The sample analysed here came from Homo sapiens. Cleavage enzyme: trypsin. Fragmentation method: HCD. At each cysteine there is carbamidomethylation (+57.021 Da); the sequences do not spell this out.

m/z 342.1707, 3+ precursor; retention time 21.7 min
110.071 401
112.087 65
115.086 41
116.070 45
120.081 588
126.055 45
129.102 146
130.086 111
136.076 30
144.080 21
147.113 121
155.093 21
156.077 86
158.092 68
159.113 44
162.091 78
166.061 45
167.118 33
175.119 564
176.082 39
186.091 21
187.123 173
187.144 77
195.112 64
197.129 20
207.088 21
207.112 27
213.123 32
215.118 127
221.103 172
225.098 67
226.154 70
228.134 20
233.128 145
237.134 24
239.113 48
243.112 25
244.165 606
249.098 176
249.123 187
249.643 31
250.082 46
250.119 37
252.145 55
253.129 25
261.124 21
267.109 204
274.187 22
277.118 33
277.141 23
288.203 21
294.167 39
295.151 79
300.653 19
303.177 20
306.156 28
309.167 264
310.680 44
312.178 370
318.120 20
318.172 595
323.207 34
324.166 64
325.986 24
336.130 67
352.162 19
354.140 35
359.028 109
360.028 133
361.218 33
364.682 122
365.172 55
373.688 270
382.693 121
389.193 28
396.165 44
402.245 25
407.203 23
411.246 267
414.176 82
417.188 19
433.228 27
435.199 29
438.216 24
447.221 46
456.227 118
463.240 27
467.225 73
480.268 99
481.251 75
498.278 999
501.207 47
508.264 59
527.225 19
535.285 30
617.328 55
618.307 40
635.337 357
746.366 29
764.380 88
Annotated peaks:
ion	m/z
imm H	110.071
imm R-NH3	112.087
imm F	120.081
y1-NH3	158.092
y1	175.119
int. HS-H2O	207.088
int. HS	225.098
a2	233.128
int. VH	237.134
int. EH-CO	239.113
b2-H2O	243.112
int. EH-H2O	249.098
int. FE-CO	249.123
y4^2	249.643
b2	261.124
int. EH	267.109
int. FE	277.118
y2-H2O	294.167
y2-NH3	295.151
int. HSV-H2O	306.156
y5-H2O^2	309.167
y2	312.178
y5^2	318.172
int. HSV	324.166
int. EHS-H2O	336.130
int. EHS	354.140
y6-H2O^2	373.688
y6^2	382.693
int. FEH-H2O	396.165
y3	411.246
int. FEH	414.176
y7-H2O^2	447.221
y7^2	456.227
y4-H2O	480.268
y4-NH3	481.251
y4	498.278
int. FEHS	501.207
b4	527.225
y5-H2O	617.328
y5-NH3	618.307
y5	635.337
y6-H2O	746.366
y6	764.380
Leading candidate: [Acetyl]-AFEHSVHR
P(correct): 99%
Not ruled out: -
Calculated mass: 1023.4886 Da | Precursor mass error: +1.6 ppm | Protein: 5'-nucleotidase (NT5E, P21589) | Residues: 434-441